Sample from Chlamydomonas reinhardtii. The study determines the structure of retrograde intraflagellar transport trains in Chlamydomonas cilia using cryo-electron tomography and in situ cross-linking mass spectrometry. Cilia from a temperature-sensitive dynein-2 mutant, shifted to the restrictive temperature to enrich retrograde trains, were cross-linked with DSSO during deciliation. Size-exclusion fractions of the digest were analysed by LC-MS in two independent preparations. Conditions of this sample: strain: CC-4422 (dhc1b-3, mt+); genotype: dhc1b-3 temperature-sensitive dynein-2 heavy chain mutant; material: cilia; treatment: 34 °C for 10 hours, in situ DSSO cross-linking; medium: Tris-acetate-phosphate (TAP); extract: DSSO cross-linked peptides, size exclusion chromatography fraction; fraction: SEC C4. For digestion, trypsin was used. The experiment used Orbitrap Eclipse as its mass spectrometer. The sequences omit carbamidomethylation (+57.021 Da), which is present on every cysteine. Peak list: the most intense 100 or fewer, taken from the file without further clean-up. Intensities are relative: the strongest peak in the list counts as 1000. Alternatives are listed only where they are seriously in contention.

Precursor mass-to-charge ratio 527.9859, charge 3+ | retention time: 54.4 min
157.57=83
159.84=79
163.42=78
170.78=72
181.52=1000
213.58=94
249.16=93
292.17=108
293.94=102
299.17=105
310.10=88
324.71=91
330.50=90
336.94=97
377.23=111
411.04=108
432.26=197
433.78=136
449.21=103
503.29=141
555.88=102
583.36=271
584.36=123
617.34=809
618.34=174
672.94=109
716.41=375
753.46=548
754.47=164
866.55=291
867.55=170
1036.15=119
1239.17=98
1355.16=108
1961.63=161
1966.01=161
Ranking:
* KQAAALLGLVNASLGR, 90%
Calculated mass: 1580.9362 Da
Precursor mass error: -0.2 ppm
Bonds covered: 6 of 15
Neutral mass: 1580.936 Da
Order not shown by the fragments: K1-L6, L7-G8, S13-R16
What each peak is:
377.23: b8^2
432.26: y4
433.78: b9^2
503.29: y5
583.36: b6
584.36: b6+i
617.34: y6
618.34: y6+i
716.41: y7
753.46: b8
754.47: b8+i
866.55: b9
867.55: b9+i